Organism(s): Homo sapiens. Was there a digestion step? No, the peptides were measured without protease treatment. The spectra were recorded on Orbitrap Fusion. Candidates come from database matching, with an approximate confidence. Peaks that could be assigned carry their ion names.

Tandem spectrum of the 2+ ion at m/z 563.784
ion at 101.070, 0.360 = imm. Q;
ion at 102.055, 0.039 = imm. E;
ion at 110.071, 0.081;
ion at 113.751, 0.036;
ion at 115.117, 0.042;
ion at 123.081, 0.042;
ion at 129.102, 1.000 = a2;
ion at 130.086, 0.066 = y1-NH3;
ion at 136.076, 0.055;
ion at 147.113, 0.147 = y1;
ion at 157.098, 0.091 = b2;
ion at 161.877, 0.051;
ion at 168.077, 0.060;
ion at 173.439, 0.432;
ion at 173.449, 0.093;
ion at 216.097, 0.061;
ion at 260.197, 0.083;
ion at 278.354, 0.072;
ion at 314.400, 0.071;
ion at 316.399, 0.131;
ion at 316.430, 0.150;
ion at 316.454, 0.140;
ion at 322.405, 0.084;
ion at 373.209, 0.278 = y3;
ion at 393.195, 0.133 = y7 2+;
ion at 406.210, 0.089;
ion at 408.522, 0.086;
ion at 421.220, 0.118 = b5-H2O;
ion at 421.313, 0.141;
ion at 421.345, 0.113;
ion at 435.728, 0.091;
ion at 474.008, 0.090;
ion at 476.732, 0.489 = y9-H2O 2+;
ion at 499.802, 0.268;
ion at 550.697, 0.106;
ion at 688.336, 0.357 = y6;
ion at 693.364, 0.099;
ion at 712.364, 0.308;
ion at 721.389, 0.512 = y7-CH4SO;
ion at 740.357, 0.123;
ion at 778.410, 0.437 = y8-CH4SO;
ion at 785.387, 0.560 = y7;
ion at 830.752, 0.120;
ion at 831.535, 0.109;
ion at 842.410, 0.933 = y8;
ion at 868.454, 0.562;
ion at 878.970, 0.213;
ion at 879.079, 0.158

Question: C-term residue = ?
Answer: Lysine [K].

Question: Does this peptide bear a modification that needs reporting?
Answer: Yes, oxidation on M7.

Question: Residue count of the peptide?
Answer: Residues: 11.

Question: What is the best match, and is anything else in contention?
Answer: GVQGPPM(ox)APEK [near certain, 99%]